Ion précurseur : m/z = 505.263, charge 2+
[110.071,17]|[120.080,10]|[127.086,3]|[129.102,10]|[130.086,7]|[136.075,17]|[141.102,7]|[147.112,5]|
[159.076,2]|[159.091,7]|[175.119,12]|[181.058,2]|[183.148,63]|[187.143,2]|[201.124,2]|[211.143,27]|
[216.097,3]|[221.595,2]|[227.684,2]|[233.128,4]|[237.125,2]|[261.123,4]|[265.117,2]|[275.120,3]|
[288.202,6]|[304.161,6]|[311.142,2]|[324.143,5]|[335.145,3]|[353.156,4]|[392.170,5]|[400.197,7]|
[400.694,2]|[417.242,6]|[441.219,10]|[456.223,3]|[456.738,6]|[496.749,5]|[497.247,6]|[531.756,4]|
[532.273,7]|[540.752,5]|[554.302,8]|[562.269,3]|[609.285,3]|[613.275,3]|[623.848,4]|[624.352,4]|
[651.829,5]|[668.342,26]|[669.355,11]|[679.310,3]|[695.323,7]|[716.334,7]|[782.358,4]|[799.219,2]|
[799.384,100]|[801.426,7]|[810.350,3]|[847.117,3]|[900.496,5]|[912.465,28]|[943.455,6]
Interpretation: PIMNLHER [99%]
Monoisotopic mass: 1008.5175 Da | Share of listed intensity explained: 58% | Bond coverage: 7 of 7 | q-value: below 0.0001 | Organism: Homo sapiens | Precursor neutral mass: 1008.511 Da | Specificity: one end was not made by the enzyme | Residues whose order the peaks leave open: none
Fragment assignments:
110.07	imm H
175.12	y1
183.15	a2
211.14	b2
304.16	y2
400.20	y6++
441.22	y3
456.22	b4
456.74	y7++
496.75	precursor-NH3++
554.30	y4
668.34	y5
782.36	y6-NH3
799.38	y6
912.47	y7

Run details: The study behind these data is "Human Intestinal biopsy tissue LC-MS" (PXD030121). The biological source of the sample is Homo sapiens. Sample details: material: colon biopsy tissue; clinical group: severe ulcerative colitis; treatment: none (no infliximab history). The proteins underwent trypsin digestion. MS instrument: Orbitrap Exploris 480 | fragmentation: HCD.